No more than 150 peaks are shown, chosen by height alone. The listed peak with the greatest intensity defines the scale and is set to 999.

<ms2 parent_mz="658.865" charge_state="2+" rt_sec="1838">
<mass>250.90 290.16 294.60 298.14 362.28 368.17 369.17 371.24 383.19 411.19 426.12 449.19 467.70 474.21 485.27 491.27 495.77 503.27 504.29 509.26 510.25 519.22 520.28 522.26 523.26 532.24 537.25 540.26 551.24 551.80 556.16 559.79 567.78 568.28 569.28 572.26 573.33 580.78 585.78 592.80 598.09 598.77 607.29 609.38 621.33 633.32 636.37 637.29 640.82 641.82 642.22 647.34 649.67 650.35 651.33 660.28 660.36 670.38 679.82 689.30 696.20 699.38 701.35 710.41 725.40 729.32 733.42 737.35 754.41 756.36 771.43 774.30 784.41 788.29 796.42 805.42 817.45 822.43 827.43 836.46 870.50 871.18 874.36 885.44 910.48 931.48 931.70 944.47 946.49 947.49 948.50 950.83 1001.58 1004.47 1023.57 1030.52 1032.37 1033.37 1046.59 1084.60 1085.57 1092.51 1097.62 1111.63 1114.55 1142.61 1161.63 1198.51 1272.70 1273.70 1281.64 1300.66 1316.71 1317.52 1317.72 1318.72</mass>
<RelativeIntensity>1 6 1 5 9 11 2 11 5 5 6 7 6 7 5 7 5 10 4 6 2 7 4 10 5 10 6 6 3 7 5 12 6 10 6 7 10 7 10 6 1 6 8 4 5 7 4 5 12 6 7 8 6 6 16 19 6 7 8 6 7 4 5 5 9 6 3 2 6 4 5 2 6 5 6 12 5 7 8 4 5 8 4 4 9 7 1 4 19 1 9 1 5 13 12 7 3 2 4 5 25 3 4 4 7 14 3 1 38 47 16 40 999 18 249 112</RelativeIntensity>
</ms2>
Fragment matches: y6 (647.34), y8 (817.45), y9 (946.49), y10^2 (551.80), b3 (371.24), b6 (670.38), b7 (771.43), b8 (870.50), b11 (1142.61), y10-18 (1084.60), y10-17 (1085.57), b7-17 (754.41), p-17^2 (650.35), y9 isotope (947.49)
Peptide: TLREGITVTGNR - 60%

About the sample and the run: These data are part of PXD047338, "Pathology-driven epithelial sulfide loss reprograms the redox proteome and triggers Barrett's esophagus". Source organism: Homo sapiens. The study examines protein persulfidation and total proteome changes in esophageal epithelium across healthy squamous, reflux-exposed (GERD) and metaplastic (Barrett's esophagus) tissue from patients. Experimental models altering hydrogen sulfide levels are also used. Sample conditions: material: esophageal biopsy. Proteins were digested with trypsin. Instrument = timsTOF Pro 2.